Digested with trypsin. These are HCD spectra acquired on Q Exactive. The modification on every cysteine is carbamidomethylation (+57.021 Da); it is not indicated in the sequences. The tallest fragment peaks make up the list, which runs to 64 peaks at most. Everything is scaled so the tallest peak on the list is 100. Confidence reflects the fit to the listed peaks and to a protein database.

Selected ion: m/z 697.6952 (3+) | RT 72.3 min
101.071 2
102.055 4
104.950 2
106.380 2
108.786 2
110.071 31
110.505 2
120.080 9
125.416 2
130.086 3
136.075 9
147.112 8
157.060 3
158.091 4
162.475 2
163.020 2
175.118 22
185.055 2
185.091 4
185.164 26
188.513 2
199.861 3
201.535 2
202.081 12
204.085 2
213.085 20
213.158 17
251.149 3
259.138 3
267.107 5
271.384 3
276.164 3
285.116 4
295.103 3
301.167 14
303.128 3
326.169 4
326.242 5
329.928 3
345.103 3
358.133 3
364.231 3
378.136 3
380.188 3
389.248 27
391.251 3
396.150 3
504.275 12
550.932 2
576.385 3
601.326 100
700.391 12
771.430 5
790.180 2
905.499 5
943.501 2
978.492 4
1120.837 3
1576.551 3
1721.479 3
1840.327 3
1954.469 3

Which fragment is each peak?
175.12 y1
276.16 y2
389.25 y3
504.28 y4
601.33 y5
301.17 y5++
700.39 y6
771.43 y7
213.16 b2
326.24 b3
576.39 b5
905.50 b8
158.09 y1-NH3
259.14 y2-NH3
185.16 a2
185.09 internal PD-CO
213.09 internal PD
251.15 internal LH
267.11 internal HE
326.17 internal PDL
358.13 internal DGNA
364.23 internal ILH
378.14 internal HEE-H2O
380.19 internal LHE
396.15 internal HEE
102.06 Imm-E
110.07 Imm-H

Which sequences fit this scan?
1) LVILHEEAEDGNAVPDLTR - very strong, 99%

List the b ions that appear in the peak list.
b2, b3, b5 and b8.

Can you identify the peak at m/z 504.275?
m/z 504.275: y4, the last 4 residues (DLTR), charge 1+.

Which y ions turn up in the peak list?
y1, y2, y3, y4, y5, y6 and y7.

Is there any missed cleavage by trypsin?
None.